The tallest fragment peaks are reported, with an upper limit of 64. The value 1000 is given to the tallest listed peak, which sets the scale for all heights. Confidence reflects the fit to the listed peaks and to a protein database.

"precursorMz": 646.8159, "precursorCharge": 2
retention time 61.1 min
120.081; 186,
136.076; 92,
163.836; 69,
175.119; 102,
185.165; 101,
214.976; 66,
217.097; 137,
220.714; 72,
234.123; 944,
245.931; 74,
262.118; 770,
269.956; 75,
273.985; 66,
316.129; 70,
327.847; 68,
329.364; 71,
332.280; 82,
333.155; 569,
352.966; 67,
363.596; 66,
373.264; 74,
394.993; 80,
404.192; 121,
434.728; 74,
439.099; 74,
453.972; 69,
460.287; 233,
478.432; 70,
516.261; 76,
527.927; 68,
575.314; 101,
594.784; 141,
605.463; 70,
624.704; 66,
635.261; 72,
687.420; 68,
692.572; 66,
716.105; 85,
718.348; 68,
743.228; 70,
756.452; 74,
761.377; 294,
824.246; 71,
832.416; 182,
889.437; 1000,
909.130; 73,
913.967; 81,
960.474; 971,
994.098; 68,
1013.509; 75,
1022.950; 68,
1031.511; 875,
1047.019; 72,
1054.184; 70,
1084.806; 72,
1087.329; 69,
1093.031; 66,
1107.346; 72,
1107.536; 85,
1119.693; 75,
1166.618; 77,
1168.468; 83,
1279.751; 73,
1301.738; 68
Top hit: NFAAGADADALTR [firm]
Monoisotopic mass: 1291.6157 Da | Precursor mass error: +1.2 ppm | Explained intensity: 64% | Bond coverage: 8 of 12 | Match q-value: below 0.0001 | Protein match: WSC domain-containing protein (CHLRE_10g421150v5, A0A2K3D969) | Position in protein: 2386-2398 | Protein's organism: Chlamydomonas reinhardtii
Peak annotations: 120.081 Imm-F | 175.119 y1 | 234.123 a2 | 262.118 b2 | 316.129 b3-NH3 | 333.155 b3 | 404.192 b4 | 460.287 y4 | 516.261 y11^2 | 575.314 y5 | 761.377 y7 | 832.416 y8 | 889.437 y9 | 960.474 y10 | 1013.509 y11-H2O | 1031.511 y11

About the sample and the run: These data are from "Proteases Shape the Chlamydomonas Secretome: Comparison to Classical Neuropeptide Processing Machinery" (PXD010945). Species sampled: Chlamydomonas reinhardtii. Conditions of this sample: material: soluble secretome of mating gametes; extract: SDS-PAGE gel slice, tryptic digest. Peptides were generated by digestion with trypsin. Instrument used: Orbitrap Fusion.